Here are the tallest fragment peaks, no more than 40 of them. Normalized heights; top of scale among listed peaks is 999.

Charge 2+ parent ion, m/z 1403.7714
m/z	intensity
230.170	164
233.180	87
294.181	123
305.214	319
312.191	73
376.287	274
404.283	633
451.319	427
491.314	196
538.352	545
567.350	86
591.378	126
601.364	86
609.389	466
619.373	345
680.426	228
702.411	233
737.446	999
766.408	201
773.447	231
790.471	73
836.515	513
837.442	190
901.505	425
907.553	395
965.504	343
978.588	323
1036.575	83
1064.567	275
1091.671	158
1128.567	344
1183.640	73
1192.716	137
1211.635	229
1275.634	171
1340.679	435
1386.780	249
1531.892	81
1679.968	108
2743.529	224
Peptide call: (tmtpro)-VSQM(ox)AQYFEPLTLAAVGAASK(tmtpro) - 0.99
PTMs: a TMTpro tag on the N-terminus, oxidation on M4 and a TMTpro tag on K21
Formula: C114[13C]14H206N26[15N]4O37S
Calculated monoisotopic mass: 2805.5232 Da
Precursor mass error: +1.8 ppm
Intensity explained: 90%
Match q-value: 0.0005
From protein: Talin-1 (Tln1, P26039)
Location: 1731-1751
Species: Mus musculus
Residues whose order the peaks leave open: E9-L11
Ions assigned:
230.170	164	n/a
233.180	87	n/a
294.181	123	internal PLT-H2O
305.214	319	intact tag
312.191	73	internal PLT
376.287	274	a(1)
404.283	633	b(1)
451.319	427	y(1)
491.314	196	b(2)
538.352	545	y(2)
567.350	86	internal PLTLAA
591.378	126	a(3)
601.364	86	b(3)-H2O
609.389	466	y(3)
619.373	345	b(3)
680.426	228	y(4)
702.411	233	b(4)-CH4SO
737.446	999	y(5)
766.408	201	b(4)
773.447	231	b(5)-CH4SO
790.471	73	n/a
836.515	513	y(6)
837.442	190	b(5)
901.505	425	b(6)-CH4SO
907.553	395	y(7)
965.504	343	b(6)
978.588	323	y(8)
1036.575	83	n/a
1064.567	275	b(7)-CH4SO
1091.671	158	y(9)
1128.567	344	b(7)
1183.640	73	n/a
1192.716	137	y(10)
1211.635	229	b(8)-CH4SO
1275.634	171	b(8)
1340.679	435	b(9)-CH4SO
1386.780	249	n/a
1531.892	81	y(13)
1679.968	108	n/a
2743.529	224	n/a

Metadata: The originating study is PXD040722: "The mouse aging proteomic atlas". Species sampled: Mus musculus. Sample details: strain: C57BL/6J; genotype: wild type; mixed in run: ages 6, 15, 24 and 30 months. The digest was prepared with trypsin. Analysis was carried out on Orbitrap Fusion Lumos.